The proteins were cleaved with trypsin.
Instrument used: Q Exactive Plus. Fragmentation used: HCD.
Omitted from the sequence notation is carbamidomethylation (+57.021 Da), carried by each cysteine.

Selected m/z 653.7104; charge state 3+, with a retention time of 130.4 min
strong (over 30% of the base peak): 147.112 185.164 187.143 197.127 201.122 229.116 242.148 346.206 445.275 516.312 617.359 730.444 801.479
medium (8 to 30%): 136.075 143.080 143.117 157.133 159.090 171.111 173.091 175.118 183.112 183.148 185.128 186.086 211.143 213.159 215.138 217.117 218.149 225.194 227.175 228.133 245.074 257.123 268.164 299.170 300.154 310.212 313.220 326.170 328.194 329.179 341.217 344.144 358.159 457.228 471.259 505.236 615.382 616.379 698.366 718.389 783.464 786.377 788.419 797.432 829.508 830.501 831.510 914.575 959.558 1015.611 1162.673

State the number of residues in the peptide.
It has 19 residues.

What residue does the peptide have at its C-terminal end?
Lysine, K.

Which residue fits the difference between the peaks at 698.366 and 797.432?
With a residue mass of 99.068, valine (V) matches the gap of 99.066.

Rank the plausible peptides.
GALVEDIVFTIALTAVQAK - almost certain

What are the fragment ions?
147.112 = y1; 218.149 = y2; 346.206 = y3; 445.275 = y4; 516.312 = y5; 617.359 = y6; 730.444 = y7; 801.479 = y8; 1015.611 = y10; 1162.673 = y11; 242.148 = b3; 341.217 = b4; 698.366 = b7; 797.432 = b8; 201.122 = y2-NH3; 328.194 = y3-H2O; 329.179 = y3-NH3; 783.464 = y8-H2O; 313.220 = a4; 143.117 = int(AV-CO); 157.133 = int(AL-CO); 171.111 = int(AV); 173.091 = int(TA); 185.128 = int(AL); 185.164 = int(LV-CO); 187.143 = int(TI-CO); 197.127 = int(TI-H2O); 213.159 = int(LV); 215.138 = int(TI); 228.133 = int(VQ); 229.116 = int(VE); 245.074 = int(ED); 299.170 = int(AVQ); 344.144 = int(VED); 358.159 = int(EDI); 457.228 = int(LVED)

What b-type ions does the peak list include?
b3, b4, b7 and b8.